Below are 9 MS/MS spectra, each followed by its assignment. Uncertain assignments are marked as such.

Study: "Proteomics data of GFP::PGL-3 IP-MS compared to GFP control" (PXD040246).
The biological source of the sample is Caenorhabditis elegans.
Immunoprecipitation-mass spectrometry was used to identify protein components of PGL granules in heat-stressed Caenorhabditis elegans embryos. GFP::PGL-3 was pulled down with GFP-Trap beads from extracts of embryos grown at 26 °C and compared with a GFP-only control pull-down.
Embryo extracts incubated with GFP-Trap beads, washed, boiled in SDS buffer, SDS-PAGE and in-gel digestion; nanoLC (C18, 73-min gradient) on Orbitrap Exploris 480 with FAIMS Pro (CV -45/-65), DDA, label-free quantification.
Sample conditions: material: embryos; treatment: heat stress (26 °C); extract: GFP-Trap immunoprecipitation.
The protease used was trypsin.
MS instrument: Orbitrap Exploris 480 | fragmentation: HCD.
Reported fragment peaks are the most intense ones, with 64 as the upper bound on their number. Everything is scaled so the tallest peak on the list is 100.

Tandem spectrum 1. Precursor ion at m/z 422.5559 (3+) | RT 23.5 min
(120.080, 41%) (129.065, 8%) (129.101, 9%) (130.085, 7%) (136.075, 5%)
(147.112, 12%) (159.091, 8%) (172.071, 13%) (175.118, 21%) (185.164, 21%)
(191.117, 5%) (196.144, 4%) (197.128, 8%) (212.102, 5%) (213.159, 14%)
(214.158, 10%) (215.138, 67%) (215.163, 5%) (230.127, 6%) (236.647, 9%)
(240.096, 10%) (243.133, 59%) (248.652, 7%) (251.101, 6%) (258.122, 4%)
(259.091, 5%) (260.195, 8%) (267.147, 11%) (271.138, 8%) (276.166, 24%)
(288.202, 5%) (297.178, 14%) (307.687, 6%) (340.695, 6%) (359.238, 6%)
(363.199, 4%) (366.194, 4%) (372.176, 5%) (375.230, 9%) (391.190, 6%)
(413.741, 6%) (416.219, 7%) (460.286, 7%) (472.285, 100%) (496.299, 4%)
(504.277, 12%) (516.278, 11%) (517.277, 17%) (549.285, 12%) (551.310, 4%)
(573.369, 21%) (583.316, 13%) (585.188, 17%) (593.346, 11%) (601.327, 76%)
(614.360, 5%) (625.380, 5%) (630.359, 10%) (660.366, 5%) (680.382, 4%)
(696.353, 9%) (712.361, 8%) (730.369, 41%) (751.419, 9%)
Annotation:
mz,ion
175.12,y1 +R
288.20,y2 +L
359.24,y3 +A
496.30,y4 +H
248.65,y4++
593.35,y5 +P
297.18,y5++
680.38,y6 +S
340.70,y6++
751.42,y7 +A
240.10,b2-NH3
416.22,p-H2O+++
159.09,imm W
Top candidate: QQAWASPHALR at M+1 (confidence 0.90)

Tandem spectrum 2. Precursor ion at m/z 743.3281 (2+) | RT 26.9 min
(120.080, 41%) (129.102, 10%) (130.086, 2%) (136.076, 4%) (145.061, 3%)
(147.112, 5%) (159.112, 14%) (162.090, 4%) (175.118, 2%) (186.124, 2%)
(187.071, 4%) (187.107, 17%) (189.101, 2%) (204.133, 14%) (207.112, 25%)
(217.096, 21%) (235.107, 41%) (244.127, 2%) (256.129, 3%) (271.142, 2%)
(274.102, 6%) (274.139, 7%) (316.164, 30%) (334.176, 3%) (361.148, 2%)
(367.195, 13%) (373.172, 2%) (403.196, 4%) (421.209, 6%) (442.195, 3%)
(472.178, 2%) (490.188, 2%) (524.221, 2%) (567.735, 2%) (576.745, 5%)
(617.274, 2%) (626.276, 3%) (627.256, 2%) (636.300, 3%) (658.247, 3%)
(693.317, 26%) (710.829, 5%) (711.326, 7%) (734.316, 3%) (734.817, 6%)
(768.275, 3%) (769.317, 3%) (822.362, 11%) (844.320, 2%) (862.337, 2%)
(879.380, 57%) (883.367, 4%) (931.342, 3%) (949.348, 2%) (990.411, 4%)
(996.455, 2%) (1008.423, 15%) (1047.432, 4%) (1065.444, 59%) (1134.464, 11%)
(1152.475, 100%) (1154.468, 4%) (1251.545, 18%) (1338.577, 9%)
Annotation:
mz,ion
147.11,y1 +K
204.13,y2 +G
367.20,y3 +Y
636.30,y6 +DAT[Dehydrated]
693.32,y7 +G
822.36,y8 +E
879.38,y9 +G
1008.42,y10 +E
1065.44,y11 +G
1152.48,y12 +S
576.75,y12++
1251.55,y13 +V
626.28,y13++
1338.58,y14 +S
235.11,b2 +FS
334.18,b3 +V
421.21,b4 +S
129.10,y1-H2O
130.09,y1-NH3
186.12,y2-H2O
187.11,y2-NH3
990.41,y10-H2O
1047.43,y11-H2O
524.22,y11-H2O++
1134.46,y12-H2O
567.74,y12-H2O++
617.27,y13-H2O++
217.10,b2-H2O
316.16,b3-H2O
403.20,b4-H2O
207.11,a2
734.32,p-H2O++
734.82,p-NH3++
145.06,internal SG
187.07,internal GE
244.13,internal VSG
256.13,internal SVS-H2O
274.10,internal SGE
274.14,internal SVS
373.17,internal VSGE
120.08,imm F
136.08,imm Y
Top candidate: FSVSGEGEGDAT[Dehydrated]YGK (confidence 0.55) / FSVSGEGEGD[Dehydrated]ATYGK (confidence 0.30) / other (confidence 0.15)
Positional isomers that this scan does not fully resolve.

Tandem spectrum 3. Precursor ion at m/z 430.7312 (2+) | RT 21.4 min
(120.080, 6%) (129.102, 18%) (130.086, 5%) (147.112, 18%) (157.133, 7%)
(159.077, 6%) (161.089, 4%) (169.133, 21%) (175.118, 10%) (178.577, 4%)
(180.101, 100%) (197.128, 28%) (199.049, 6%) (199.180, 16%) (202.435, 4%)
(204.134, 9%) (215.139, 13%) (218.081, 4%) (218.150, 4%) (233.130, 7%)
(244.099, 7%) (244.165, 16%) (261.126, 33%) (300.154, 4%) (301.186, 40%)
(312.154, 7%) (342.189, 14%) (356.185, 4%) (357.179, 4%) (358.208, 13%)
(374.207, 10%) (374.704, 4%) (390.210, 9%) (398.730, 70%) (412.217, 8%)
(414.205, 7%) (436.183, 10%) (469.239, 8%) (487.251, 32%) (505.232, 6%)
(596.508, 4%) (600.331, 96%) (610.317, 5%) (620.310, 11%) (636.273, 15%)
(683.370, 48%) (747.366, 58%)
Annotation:
mz,ion
147.11,y1 +K
244.17,y2 +P
301.19,y3 +G
487.25,y4 +E[Carbamidomethyl]
600.33,y5 +I
747.37,y6 +M[Oxidation]
261.13,b2 +LM[Oxidation]
374.21,b3 +I
129.10,y1-H2O
130.09,y1-NH3
469.24,y4-H2O
683.37,y6-CH4SO
197.13,b2-CH4SO
233.13,a2
398.73,p-CH4SO++
Top candidate: LM[Oxidation]IE[Carbamidomethyl]GPK (confidence 0.70) / other (confidence 0.30)

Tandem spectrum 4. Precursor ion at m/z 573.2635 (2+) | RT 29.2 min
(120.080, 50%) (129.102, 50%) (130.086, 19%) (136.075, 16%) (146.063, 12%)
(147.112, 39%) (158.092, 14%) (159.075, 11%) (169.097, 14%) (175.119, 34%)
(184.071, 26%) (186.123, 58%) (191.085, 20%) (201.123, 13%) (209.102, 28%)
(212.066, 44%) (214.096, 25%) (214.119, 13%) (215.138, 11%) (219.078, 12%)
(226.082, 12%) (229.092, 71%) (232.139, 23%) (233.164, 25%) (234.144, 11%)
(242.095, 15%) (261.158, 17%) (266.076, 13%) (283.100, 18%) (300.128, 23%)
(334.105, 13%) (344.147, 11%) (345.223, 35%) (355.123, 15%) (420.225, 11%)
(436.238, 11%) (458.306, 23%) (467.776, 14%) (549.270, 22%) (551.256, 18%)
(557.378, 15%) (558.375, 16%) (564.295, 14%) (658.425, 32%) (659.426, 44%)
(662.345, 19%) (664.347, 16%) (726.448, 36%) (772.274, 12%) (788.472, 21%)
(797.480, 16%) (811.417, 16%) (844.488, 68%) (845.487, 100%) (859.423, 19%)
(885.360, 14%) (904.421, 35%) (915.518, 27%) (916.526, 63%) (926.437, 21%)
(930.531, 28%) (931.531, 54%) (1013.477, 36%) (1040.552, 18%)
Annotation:
mz,ion
147.11,y1 +K
234.14,y2 +S
436.24,y4 +TT
664.35,y6 +ID
811.42,y7 +F
926.44,y8 +D
1013.48,y9 +S
219.08,b2 +MS
334.11,b3 +D
129.10,y1-H2O
130.09,y1-NH3
191.09,a2
120.08,imm F
Top candidate: MSDFIDTTSK at M+1 (confidence 0.98)

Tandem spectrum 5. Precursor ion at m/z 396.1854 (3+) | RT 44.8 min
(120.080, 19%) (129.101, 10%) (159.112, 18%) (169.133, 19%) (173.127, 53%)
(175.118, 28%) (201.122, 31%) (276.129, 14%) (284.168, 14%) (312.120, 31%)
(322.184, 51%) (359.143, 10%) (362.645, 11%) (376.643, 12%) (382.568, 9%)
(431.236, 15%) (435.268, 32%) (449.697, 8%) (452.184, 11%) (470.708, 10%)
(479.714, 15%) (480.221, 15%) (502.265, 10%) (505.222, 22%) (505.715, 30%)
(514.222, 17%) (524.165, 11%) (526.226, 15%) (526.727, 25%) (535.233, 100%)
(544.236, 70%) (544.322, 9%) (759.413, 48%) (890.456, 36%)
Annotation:
mz,ion
175.12,y1 +R
322.18,y2 +F
435.27,y3 +I
359.14,y5++ +D[Cation:Ca]E
479.71,y7++ +QL
544.24,y8++ +E
470.71,y7-H2O++
535.23,y8-H2O++
201.12,a2
524.17,internal EQLD[Cation:Ca]
120.08,imm F
Top candidate: VEQLDEIFR with a calcium ion in place of two protons (+37.947 Da) (unlocalised) (confidence 0.90)

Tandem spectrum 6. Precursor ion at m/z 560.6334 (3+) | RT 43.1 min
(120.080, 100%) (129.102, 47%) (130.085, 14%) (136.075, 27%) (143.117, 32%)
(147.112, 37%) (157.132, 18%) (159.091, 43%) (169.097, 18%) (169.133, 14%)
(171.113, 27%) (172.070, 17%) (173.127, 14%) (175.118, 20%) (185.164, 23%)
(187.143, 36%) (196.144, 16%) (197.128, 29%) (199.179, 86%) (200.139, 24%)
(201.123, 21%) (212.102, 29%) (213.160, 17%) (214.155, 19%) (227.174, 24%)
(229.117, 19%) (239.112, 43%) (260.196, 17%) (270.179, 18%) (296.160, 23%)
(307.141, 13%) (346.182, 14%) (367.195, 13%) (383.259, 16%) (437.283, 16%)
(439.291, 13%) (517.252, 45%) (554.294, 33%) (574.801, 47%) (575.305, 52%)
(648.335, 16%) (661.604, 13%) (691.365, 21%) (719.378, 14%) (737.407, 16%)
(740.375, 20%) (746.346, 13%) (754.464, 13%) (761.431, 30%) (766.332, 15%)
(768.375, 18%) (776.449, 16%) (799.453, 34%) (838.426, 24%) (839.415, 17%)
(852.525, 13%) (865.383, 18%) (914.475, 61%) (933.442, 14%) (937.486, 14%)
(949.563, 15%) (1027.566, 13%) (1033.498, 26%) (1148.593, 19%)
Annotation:
mz,ion
175.12,y1 +R
554.29,y4 +HLE
691.37,y5 +H
346.18,y5++
838.43,y6 +F
937.49,y7 +V
1148.59,y9 +PN
574.80,y9++
648.34,y10++ +F
719.38,y12++ +AA
296.16,b3-NH3
367.20,b4-NH3
214.16,a2
517.25,internal HHLE
120.08,imm F
575.31,y9++ 13C
Top candidate: QLAAFPNVFHHLER at M+1 (confidence 0.99)

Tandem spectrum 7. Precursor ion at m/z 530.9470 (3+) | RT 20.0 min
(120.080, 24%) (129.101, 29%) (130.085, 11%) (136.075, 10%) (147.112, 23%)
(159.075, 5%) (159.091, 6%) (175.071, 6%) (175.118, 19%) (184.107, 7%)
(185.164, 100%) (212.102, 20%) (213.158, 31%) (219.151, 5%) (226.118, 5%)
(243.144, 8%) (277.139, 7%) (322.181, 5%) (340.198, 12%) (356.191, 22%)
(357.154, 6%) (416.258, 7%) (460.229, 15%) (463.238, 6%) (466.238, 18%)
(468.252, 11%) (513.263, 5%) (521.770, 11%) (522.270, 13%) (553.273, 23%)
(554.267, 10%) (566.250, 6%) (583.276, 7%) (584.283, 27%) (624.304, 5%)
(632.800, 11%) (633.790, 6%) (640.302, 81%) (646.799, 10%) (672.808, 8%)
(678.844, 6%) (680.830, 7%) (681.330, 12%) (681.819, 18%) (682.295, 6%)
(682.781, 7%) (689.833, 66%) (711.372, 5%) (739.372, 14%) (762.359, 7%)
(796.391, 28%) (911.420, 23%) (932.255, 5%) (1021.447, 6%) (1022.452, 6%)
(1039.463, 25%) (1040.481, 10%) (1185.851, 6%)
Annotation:
mz,ion
175.12,y1 +R
466.24,y4 +GSF
553.27,y5 +S
277.14,y5++
640.30,y6 +S
739.37,y7 +V
796.39,y8 +G
911.42,y9 +N[Deamidated]
1039.46,y10 +Q
584.28,y11++ +K
689.83,y13++ +PN
460.23,y13+++
213.16,b2 +VL
1022.45,y10-NH3
632.80,y12-NH3++
680.83,y13-H2O++
681.33,y13-NH3++
185.16,a2
175.07,internal SS
184.11,internal PN-CO
212.10,internal PN
243.14,internal NK
340.20,internal PNK
468.25,internal PNKQ
120.08,imm F
Top candidate: VLPNKQN[Deamidated]GVSSGSFR (confidence 0.99)

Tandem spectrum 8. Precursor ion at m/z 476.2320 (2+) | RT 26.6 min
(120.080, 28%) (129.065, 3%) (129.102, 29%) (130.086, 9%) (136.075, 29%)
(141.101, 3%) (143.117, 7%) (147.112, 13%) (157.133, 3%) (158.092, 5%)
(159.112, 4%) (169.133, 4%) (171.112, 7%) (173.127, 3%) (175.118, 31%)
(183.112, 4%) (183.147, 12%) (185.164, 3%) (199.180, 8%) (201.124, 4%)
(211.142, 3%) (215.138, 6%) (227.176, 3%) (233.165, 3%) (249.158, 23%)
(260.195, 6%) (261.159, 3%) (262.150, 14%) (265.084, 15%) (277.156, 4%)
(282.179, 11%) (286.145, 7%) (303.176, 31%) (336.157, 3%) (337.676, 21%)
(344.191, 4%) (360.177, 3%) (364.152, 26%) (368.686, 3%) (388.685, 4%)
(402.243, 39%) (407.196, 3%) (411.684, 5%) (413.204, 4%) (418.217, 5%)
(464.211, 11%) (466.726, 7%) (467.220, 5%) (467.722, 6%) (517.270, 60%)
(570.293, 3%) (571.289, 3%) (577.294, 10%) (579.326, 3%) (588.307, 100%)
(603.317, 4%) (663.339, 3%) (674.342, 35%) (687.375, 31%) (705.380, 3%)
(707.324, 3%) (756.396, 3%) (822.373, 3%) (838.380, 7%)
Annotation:
mz,ion
175.12,y1 +R
303.18,y2 +Q
402.24,y3 +V
517.27,y4 +D
588.31,y5 +A
687.38,y6 +V
344.19,y6++
265.08,b2 +IC[Trioxidation]
364.15,b3 +V
158.09,y1-NH3
570.29,y5-H2O
336.16,a3
467.22,p-H2O++
143.12,internal VA-CO
171.11,internal VA
Top candidate: IC[Trioxidation]VADVQR (confidence 0.90)

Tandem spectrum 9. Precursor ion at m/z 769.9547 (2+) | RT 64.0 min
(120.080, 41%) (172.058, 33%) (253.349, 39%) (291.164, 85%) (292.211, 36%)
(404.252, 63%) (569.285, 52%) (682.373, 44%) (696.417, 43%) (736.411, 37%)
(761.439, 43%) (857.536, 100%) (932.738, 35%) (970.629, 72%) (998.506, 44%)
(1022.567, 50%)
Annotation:
mz,ion
291.16,y3 +GSK
404.25,y4 +L
857.54,y8
970.63,y9 +I
696.42,y13++
569.29,b5
682.37,b6 +I
1022.57,b9 +IQV
761.44,p-NH3++
120.08,imm F
Top candidate: FLGNHIIQVLLGSK (confidence 0.90)